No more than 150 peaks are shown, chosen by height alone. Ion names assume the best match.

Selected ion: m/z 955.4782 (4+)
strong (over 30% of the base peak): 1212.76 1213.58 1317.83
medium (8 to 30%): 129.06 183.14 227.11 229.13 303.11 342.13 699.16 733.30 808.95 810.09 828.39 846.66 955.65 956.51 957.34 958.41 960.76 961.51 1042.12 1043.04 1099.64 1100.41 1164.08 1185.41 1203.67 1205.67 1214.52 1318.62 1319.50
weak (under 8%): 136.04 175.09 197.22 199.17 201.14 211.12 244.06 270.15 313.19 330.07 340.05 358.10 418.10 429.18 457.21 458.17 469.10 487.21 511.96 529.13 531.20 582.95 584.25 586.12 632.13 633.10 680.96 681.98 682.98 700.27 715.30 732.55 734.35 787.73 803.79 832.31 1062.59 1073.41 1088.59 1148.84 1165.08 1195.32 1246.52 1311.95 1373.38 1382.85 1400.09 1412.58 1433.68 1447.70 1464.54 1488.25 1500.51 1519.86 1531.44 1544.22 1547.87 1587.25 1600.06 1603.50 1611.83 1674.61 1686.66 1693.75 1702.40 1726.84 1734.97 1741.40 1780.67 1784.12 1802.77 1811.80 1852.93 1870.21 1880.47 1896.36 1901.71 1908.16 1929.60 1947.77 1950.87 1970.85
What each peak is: 136.04 (Y immonium), 175.09 (y1), 303.11 (y2), 330.07 (b3), 418.10 (y3), 529.13 (b5), 531.20 (y4), 632.13 (y5), 699.16 (b7), 715.30 (y6-18), 733.30 (y6), 734.35 (y6+i), 808.95 (y20^3), 828.39 (b8), 832.31 (y7), 846.66 (y21^3), 960.76 (y16^2), 961.51 (y8), 1042.12 (y17^2), 1062.59 (y9), 1073.41 (b19-18^2), 1099.64 (y18^2), 1164.08 (y19^2 or y30^3), 1185.41 (b11), 1203.67 (y20-18^2), 1212.76 (y20^2), 1317.83 (y22^2)
Putative peptide: IESAQAVEEVEPLPEDYYTRPINLTEVTTLDQR [secure, 98%]
Precursor error: -1.6 ppm
Explained intensity: 43%
Bond coverage: 19 of 32
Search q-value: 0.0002
Residues the ladder does not order: I1-S3, A4-Q5, A6-V7, E9-E11, P14-E15, Y18-L24

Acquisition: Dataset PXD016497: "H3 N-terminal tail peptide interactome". Species of origin: Xenopus laevis. Sample details: material: egg extract; extract: biotinylated H3.3 N-terminal tail peptide pull-down, streptavidin beads. Proteins were digested with trypsin. The measurements used Orbitrap Fusion as the mass spectrometer and HCD for fragmentation. Fragments were measured at unit resolution, so match them within 0.5 m/z.